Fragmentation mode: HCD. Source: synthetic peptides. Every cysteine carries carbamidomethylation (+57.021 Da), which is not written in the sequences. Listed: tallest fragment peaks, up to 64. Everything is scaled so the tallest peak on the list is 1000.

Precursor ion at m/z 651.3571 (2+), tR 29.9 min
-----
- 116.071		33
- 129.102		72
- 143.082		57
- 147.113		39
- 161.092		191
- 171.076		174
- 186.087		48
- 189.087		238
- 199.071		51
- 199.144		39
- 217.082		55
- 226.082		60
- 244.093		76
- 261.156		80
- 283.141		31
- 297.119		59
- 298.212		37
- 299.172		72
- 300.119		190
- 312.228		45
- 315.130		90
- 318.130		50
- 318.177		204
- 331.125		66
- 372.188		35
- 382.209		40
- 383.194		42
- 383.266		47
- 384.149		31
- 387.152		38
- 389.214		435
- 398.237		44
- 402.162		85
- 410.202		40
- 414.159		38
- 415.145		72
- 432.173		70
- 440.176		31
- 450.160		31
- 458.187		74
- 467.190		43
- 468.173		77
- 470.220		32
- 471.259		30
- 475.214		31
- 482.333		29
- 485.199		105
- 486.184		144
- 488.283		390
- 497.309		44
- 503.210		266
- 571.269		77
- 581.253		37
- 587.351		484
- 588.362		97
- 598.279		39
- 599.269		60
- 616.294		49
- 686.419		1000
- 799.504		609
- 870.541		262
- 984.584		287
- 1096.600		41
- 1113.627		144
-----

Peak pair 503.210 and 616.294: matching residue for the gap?
The distance between the peaks is 113.084, which fits the residue mass of leucine or isoleucine (L/I), 113.084.

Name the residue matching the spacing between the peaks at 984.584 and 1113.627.
A gap of 129.043 fits glutamate (E), residue mass 129.043.

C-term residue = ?
It is lysine (K).

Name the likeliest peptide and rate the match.
TSENAIVVVAGNK (firm, 99%)

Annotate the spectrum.
y1-H2O at 129.102, y1 at 147.113, a2 at 161.092, b2-H2O at 171.076, internal NA at 186.087, b2 at 189.087, internal SE-H2O at 199.071, internal VV at 199.144, internal SE at 217.082, internal EN-H2O at 226.082, internal EN at 244.093, y2 at 261.156, internal ENA-H2O at 297.119, internal VVV at 298.212, internal NAI at 299.172, b3-H2O at 300.119, internal IVV at 312.228, internal ENA at 315.130, b3 at 318.130, y3 at 318.177, internal SEN at 331.125, y4-NH3 at 372.188, internal AIVV at 383.266, y4 at 389.214, internal NAIV at 398.237, internal SENA at 402.162, b4-H2O at 414.159, b4-NH3 at 415.145, b4 at 432.173, y5-NH3 at 471.259, a5 at 475.214, b5-H2O at 485.199, b5-NH3 at 486.184, y5 at 488.283, b5 at 503.210, y6 at 587.351, b6-H2O at 598.279, b6-NH3 at 599.269, b6 at 616.294, y7 at 686.419, y8 at 799.504, y9 at 870.541, y10 at 984.584, y11-NH3 at 1096.600, y11 at 1113.627

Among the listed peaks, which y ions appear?
y1, y2, y3, y4, y5, y6, y7, y8, y9, y10 and y11.

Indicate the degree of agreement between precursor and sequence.
Error +0.7 ppm vs. calculated m/z 651.3566.

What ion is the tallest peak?
m/z 686.419 is due to y7, that is, the last 7 residues (VVVAGNK), charge 1+.

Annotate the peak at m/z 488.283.
m/z: 488.283 | Ion: y5 | Description: the last 5 residues (VAGNK), charge 1+